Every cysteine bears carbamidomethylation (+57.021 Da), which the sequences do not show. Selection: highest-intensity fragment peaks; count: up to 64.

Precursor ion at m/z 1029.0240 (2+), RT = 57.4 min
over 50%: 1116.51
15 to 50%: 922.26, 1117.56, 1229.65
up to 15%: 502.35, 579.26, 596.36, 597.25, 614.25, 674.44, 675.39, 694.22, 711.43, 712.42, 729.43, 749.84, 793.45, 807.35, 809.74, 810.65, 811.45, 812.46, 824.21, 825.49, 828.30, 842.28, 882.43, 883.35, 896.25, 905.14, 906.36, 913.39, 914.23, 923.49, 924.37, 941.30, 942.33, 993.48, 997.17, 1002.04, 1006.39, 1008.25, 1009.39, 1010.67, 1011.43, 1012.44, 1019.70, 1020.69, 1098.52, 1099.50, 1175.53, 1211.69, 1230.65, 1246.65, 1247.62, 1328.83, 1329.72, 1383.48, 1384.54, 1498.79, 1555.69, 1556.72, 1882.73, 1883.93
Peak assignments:
  502.35 y4+
  674.44 y6+
  882.43 y8+
  1019.70 y9+
  1116.51 y10+
  1229.65 y11+
  1328.83 y12+
  749.84 y14++
  922.26 y17++
  828.30 b8+
  941.30 b9+
  1175.53 b11+
  1246.65 b12+
  1555.69 b15+
  1098.52 y10-H2O+
  711.43 b7-H2O+
  924.37 b9-NH3+
  1010.67 a10+
  811.45 y7+ or b8-NH3+
  675.39 y6+ isotope
  883.35 y8+ isotope
  942.33 b9+ isotope
  1117.56 y10+ isotope
  1230.65 y11+ isotope
  1247.62 b12+ isotope
  1329.72 y12+ isotope
  1556.72 b15+ isotope
Possible peptides:
  VDTENGIVIPHAHGDEVVR	very strong
Mods: none
Matched intensity: 77%
Bond coverage: 10 of 18
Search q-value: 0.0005
Taxon: Saccharomyces cerevisiae
Stretches of unproven order: V1-D2, T3-N5, G6-I7, G14-D15, E16-R19

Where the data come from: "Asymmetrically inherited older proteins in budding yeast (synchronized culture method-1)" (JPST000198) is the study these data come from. The sample comes from Saccharomyces cerevisiae. Experimental condition: material: daughter cells; treatment: alpha-factor synchronization; time: one cell cycle after G1 release; fraction: fraction 5. Proteins were cut into peptides with trypsin. The spectra were recorded on LTQ Orbitrap. Fragment m/z values are accurate only to about 0.5.